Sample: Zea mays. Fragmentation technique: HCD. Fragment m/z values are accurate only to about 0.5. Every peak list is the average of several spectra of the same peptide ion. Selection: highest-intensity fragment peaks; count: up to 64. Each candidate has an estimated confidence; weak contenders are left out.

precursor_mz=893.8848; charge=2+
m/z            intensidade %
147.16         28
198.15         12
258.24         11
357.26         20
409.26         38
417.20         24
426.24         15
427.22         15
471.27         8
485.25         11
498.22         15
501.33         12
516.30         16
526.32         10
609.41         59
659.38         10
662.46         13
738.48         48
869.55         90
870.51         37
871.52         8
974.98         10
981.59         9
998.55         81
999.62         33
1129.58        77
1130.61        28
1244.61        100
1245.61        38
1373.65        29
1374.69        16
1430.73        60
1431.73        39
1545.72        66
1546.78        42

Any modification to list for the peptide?
No, nothing to report.

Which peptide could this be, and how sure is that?
AAVDGEDMEMESLFSR
Confidence: 0.99
Alternative assignments: none found

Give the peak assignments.
b4+ at 357.26; y3+ at 409.26; b6-NH3+ at 526.32; y5+ at 609.41; y6+ at 738.48; y7+ at 869.55; y7+ 13C at 870.51; y8-NH3+ at 981.59; y8+ at 998.55; y8+ 13C at 999.62; y9+ at 1129.58; y9+ 13C at 1130.61; y10+ at 1244.61; y10+ 13C at 1245.61; y11+ at 1373.65; y11+ 13C at 1374.69; y12+ at 1430.73; y12+ 13C at 1431.73; y13+ at 1545.72; y13+ 13C at 1546.78

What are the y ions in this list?
y3, y5, y6, y7, y8, y9, y10, y11, y12 and y13.